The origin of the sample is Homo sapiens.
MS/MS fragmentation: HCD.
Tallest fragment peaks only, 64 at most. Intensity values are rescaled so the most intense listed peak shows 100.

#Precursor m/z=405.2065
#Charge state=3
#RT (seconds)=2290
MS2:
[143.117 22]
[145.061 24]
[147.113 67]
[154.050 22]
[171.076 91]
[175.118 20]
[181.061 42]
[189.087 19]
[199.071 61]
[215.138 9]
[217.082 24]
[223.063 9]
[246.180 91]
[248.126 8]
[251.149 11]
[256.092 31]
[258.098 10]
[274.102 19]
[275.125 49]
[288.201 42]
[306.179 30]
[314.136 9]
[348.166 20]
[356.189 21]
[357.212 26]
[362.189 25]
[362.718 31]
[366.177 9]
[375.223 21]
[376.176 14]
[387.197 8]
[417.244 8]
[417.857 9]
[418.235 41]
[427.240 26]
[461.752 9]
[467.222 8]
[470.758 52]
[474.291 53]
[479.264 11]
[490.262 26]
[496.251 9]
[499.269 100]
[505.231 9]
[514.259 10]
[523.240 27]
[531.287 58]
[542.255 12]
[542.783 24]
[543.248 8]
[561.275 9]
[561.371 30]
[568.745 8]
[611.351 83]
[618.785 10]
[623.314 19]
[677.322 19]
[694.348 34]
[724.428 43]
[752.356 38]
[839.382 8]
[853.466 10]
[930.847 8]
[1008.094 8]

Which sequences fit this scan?
ESGSEIHVEVK
Match confidence: 0.99

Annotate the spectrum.
- 147.113: y1 +K
- 246.180: y2 +V
- 375.223: y3 +E
- 474.291: y4 +V
- 611.351: y5 +H
- 306.179: y5^2
- 724.428: y6 +I
- 362.718: y6^2
- 427.240: y7^2 +E
- 470.758: y8^2 +S
- 499.269: y9^2 +G
- 542.783: y10^2 +S
- 362.189: y10^3
- 217.082: b2 +ES
- 274.102: b3 +G
- 839.382: b8
- 357.212: y3-H2O
- 418.235: y7-H2O^2
- 461.752: y8-H2O^2
- 490.262: y9-H2O^2
- 199.071: b2-H2O
- 256.092: b3-H2O
- 189.087: a2
- 145.061: internal-SG
- 251.149: internal-IH
- 348.166: internal-HVE-H2O
- 366.177: internal-HVE
- 467.222: internal-SEIH
- 479.264: internal-EIHV